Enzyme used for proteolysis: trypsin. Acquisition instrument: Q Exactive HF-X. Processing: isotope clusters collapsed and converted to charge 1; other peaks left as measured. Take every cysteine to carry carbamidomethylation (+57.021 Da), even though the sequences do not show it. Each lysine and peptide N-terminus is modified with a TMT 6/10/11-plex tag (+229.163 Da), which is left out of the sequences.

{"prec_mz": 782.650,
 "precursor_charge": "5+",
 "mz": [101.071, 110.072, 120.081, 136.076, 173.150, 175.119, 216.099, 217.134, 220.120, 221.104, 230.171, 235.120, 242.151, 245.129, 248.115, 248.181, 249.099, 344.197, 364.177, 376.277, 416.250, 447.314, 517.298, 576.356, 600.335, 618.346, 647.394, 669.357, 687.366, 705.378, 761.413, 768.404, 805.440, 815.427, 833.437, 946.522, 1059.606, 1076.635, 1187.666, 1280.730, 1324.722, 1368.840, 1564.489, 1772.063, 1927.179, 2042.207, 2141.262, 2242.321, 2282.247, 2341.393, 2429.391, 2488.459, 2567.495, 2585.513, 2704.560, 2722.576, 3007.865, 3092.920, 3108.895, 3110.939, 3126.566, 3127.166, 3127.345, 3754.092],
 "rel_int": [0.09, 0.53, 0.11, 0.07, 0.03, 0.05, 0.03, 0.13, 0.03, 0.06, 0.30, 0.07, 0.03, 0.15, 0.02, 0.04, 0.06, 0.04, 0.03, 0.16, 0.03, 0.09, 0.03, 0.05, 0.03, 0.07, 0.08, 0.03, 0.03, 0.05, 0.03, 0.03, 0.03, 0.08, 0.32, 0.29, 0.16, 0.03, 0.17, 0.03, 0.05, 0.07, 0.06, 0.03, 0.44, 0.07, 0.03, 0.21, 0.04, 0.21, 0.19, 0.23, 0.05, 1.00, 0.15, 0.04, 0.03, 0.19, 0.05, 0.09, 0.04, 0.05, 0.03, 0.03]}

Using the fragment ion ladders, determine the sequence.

The precursor's neutral mass is 3908.214 Da, given m/z 782.650 and charge 5+.

The y ladder begins at 19.018 (water plus a proton) and is read from the C-terminus:
y1 376.277: +357.259 = K(+229.16)
y2 447.314: +71.037 = A
y3 576.356: +129.042 = E
y4 647.394: +71.038 = A
y? 1368.840: +721.446 = a gap (residues unknown)
y? 1927.179: +558.339 = a gap (residues unknown)
y? 2042.207: +115.028 = D
y? 2141.262: +99.055 = V
y? 2242.321: +101.059 = T
y? 2341.393: +99.072 = V
y? 2488.459: +147.066 = F
y? 2585.513: +97.054 = P
y? 2722.576: +137.063 = H
Intact peptide (MH+) less the final y ion: 1186.64 = a gap (residues unknown)

Start at 1.007 (a proton) and follow the b series from the N-terminus:
b1 416.250: +415.243 = W with the terminal +229.16
b2 517.298: +101.048 = T
b3 618.346: +101.048 = T
b4 705.378: +87.032 = S
b5 833.437: +128.059 = Q
b6 946.522: +113.085 = L/I
b7 1059.606: +113.084 = L/I
b8 1187.666: +128.060 = Q
b9 1324.722: +137.056 = H

Result: WTTSQLLQHPFVTVD[gap 558.339][gap 721.446]AEAK, incomplete where a mass is shown. Read L as L or I.

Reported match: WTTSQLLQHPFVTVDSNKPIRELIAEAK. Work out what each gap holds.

SNK[+229.1629] accounts for the 558.339 gap (calc. 558.333).
PIRELI accounts for the 721.446 gap (calc. 721.449).
Whole peptide: calculated 3908.213 Da, measured 3908.214.

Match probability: 99%
Labelled peaks: 101.071 = Q immonium | 110.072 = H immonium | 120.081 = F immonium | 216.099 = SQ internal | 217.134 = PF-CO internal | 230.171 = whole tag | 235.120 = HP internal | 242.151 = QL internal | 245.129 = PF internal | 344.197 = PFV internal | 376.277 = y1 | 416.250 = b1 | 447.314 = y2 | 517.298 = b2 | 576.356 = y3 | 600.335 = b3-H2O | 618.346 = b3 | 647.394 = y4 | 687.366 = b4-H2O | 705.378 = b4 | 805.440 = a5 | 815.427 = b5-H2O | 833.437 = b5 | 946.522 = b6 | 1059.606 = b7 | 1187.666 = b8 | 1324.722 = b9 | 1368.840 = y10 | 1927.179 = y13 | 2042.207 = y14 | 2141.262 = y15 | 2242.321 = y16 | 2341.393 = y17 | 2488.459 = y18 | 2567.495 = y19-H2O | 2585.513 = y19 | 2704.560 = y20-H2O | 2722.576 = y20